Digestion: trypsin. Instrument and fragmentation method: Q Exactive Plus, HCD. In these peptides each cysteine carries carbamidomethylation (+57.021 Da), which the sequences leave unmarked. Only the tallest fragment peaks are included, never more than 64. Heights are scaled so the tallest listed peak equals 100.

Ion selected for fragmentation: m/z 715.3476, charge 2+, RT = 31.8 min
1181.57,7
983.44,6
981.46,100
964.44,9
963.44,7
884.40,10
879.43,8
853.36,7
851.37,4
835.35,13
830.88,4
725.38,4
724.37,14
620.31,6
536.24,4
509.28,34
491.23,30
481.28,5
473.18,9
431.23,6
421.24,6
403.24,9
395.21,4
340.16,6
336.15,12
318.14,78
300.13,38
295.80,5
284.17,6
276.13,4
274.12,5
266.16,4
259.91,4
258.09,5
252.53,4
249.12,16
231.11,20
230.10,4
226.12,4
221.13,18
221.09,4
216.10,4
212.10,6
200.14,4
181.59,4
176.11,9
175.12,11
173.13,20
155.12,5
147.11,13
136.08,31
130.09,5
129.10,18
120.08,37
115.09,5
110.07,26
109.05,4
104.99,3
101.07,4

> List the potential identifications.
FTSIPCSQPQHK 99%

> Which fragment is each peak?
101.07 -> imm Q, 110.07 -> imm H, 120.08 -> imm F, 129.10 -> y1-H2O, 130.09 -> y1-NH3, 147.11 -> y1, 216.10 -> SQ internal, 221.13 -> a2, 226.12 -> QP internal, 230.10 -> PC-CO internal, 231.11 -> b2-H2O, 249.12 -> b2, 258.09 -> PC internal, 266.16 -> y2-H2O, 284.17 -> y2, 318.14 -> b3-H2O, 336.15 -> b3, 395.21 -> y3-NH3, 431.23 -> b4-H2O, 473.18 -> PCSQ internal, 491.23 -> y8^2, 509.28 -> y4, 620.31 -> y5-NH3, 724.37 -> y6, 884.40 -> y7, 963.44 -> y8-H2O, 964.44 -> y8-NH3, 981.46 -> y8, 1181.57 -> y10

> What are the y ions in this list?
y1, y2, y4, y6, y7, y8 and y10.

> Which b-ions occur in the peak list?
b2 and b3.